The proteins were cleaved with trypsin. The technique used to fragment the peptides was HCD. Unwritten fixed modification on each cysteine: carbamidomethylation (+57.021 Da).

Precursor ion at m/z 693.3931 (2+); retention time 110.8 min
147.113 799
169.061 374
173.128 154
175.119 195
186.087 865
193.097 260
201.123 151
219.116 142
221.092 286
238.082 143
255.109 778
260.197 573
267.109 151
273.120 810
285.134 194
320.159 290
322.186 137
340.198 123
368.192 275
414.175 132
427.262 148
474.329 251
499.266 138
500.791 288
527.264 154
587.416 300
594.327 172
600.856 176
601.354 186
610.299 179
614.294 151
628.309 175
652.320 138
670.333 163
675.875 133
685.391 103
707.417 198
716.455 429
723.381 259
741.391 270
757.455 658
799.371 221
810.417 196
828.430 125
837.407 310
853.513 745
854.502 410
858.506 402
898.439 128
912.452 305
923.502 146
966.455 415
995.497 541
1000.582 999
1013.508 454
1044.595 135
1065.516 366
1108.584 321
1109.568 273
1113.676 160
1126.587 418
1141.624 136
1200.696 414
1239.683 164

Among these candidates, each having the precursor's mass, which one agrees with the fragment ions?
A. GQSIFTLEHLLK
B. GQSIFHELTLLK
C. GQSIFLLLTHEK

Candidate B.

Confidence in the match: near certain, 99%
Identified fragments: 147.113 -> y1, 169.061 -> b2-NH3, 173.128 -> internal SI-CO, 186.087 -> b2, 201.123 -> internal SI, 255.109 -> b3-H2O, 260.197 -> y2, 267.109 -> internal HE, 273.120 -> b3, 285.134 -> internal FH, 368.192 -> b4-H2O, 414.175 -> internal FHE, 427.262 -> y7++, 474.329 -> y4, 500.791 -> y8++, 527.264 -> internal IFHE, 587.416 -> y5, 600.856 -> y10++, 601.354 -> y10++ 13C, 652.320 -> b6-H2O, 670.333 -> b6, 716.455 -> y6, 799.371 -> b7, 853.513 -> y7, 912.452 -> b8, 995.497 -> b9-H2O, 1000.582 -> y8, 1013.508 -> b9, 1108.584 -> b10-H2O, 1109.568 -> b10-NH3, 1113.676 -> y9, 1126.587 -> b10, 1200.696 -> y10, 1239.683 -> b11